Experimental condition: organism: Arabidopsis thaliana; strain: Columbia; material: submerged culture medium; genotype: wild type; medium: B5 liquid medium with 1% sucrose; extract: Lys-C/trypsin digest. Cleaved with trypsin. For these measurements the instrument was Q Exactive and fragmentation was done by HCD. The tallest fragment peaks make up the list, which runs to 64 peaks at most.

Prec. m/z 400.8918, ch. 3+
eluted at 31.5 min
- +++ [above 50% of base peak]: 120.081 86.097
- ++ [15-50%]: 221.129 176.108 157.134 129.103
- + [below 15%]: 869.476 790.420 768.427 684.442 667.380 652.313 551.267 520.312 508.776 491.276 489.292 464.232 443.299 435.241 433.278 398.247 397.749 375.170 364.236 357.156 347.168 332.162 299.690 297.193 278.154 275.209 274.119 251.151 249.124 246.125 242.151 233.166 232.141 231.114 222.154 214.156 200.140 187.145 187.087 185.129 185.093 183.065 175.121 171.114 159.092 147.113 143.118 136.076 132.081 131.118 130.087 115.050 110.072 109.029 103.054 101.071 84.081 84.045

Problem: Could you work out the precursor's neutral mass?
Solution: Multiplying (m/z − 1.00728) by 3 gives a neutral mass of 1199.654 Da.

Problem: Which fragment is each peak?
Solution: [(147.113, "y1+ +K"), (275.209, "y2+ +K"), (433.278, "y4+ +GT"), (520.312, "y5+ +S"), (667.380, "y6+ +F"), (768.427, "y7+ +T"), (869.476, "y8+ +T"), (435.241, "y8++"), (508.776, "y9++ +F"), (185.129, "b2+ +AL"), (129.103, "y1-H2O+"), (130.087, "y1-NH3+"), (157.134, "a2+"), (221.129, "internal FT-CO"), (231.114, "internal FT-H2O"), (249.124, "internal FT"), (84.081, "K-NH3 immonium"), (86.097, "L/I immonium"), (120.081, "F immonium")]

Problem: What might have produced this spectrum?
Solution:
* ALFTTFSGTKK (confidence 0.99)

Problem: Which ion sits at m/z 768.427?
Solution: m/z 768.427 is y7+: the last 7 residues (TFSGTKK), charge 1+.

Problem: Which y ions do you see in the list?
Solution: y1, y2, y4, y5, y6, y7, y8 and y9.